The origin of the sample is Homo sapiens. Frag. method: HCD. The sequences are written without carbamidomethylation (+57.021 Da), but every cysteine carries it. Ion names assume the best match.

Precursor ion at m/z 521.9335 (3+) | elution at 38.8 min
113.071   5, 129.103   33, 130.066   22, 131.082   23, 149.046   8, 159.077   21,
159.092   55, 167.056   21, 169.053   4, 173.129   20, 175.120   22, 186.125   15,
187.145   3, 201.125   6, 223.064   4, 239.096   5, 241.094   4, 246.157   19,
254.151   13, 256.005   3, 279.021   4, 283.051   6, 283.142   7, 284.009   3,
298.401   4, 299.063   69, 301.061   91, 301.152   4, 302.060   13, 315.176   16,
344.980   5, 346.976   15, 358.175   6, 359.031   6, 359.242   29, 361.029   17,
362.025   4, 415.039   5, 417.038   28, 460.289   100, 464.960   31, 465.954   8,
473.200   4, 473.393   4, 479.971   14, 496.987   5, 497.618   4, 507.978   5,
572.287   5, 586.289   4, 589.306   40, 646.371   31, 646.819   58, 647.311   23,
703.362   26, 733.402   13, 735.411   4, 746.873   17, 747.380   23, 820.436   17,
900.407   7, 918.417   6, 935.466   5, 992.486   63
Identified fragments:
175.120 y1 +R
246.157 y2 +A
359.242 y3 +L
460.289 y4 +T
646.371 y5 +W
733.402 y6 +S
820.436 y7 +S
935.466 y8 +D
992.486 y9 +G
589.306 y11²⁺ +GK
646.819 y12²⁺ +D
703.362 y13²⁺ +L
746.873 y14²⁺ +S
159.077 b2 +AS
918.417 b10
315.176 y5-NH3²⁺
254.151 b3-H2O
900.407 b10-H2O
131.082 a2
173.129 int SL-CO
186.125 int GK
201.125 int SL
301.152 int DGK
358.175 int DGKG
159.092 W immonium
747.380 y14²⁺ isotope
Putative IDs:
#1 ASLDGKGDSSWTLAR 0.99
Modifications: none
Elemental formula: C66H106N20O24
Theoretical neutral mass: 1562.7689 Da
Precursor mass error: +6.2 ppm
Bonds covered: 13 of 14
From protein: Leucine-rich repeats and immunoglobulin-like domains protein 1 (LRIG1, Q96JA1)
Residues: 1013-1027
Measured neutral mass: 1562.779 Da
Order taken from the database: G5-K6